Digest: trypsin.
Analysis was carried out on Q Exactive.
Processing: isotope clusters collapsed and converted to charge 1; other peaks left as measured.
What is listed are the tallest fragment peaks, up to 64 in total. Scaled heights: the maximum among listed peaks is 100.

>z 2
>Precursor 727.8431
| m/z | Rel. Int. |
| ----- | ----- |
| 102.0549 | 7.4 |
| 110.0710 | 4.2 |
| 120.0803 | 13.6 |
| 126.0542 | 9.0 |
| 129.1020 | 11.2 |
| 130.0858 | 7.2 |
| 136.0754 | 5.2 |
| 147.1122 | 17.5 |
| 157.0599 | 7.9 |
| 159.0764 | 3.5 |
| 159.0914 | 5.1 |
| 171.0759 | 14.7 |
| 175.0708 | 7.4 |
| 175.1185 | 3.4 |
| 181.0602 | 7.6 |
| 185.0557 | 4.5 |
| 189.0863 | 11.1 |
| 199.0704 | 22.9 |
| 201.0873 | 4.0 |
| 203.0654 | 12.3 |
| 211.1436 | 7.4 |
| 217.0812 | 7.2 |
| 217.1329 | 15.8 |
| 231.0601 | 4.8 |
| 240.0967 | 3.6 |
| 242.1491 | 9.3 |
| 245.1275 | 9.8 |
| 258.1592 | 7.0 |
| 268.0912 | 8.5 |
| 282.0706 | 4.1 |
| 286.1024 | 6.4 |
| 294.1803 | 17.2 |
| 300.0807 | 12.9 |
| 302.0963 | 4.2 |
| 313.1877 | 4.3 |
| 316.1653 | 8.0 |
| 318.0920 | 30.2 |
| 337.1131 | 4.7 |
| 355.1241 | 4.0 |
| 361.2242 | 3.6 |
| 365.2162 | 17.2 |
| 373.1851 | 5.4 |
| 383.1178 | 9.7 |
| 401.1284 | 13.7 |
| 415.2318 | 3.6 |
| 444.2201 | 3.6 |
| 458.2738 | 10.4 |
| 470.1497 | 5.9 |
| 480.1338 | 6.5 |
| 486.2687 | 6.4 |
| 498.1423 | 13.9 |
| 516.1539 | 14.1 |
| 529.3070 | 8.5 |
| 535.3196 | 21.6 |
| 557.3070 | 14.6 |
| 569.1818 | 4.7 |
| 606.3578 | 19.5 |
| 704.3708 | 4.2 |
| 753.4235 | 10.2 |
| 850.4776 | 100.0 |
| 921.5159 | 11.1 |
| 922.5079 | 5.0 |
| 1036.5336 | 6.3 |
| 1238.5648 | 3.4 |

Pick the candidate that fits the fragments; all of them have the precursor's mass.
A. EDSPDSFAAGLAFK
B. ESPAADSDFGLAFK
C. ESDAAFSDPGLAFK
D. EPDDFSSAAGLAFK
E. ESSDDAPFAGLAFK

The answer is E.

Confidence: 99%
Peaks accounted for: y1 = 147.1122 | y2 = 294.1803 | y3 = 365.2162 | y5 = 535.3196 | y6 = 606.3578 | y7 = 753.4235 | y8 = 850.4776 | y9 = 921.5159 | y10 = 1036.5336 | b2 = 217.0812 | y1-H2O = 129.1020 | y1-NH3 = 130.0858 | b2-H2O = 199.0704 | b3-H2O = 286.1024 | b4-H2O = 401.1284 | b5-H2O = 516.1539 | a1 = 102.0549 | a2 = 189.0863 | int SS-H2O = 157.0599 | int SS = 175.0708 | int SD-H2O = 185.0557 | int SD = 203.0654 | int PF-CO = 217.1329 | int DD = 231.0601 | int AGL = 242.1491 | int PF = 245.1275 | int SDD-H2O = 300.0807 | int DDA = 302.0963 | int AGLA = 313.1877 | int APF = 316.1653 | int SDD = 318.0920 | int PFAG = 373.1851 | int PFAGL = 486.2687 | int PFAGLA = 557.3070 | imm F = 120.0803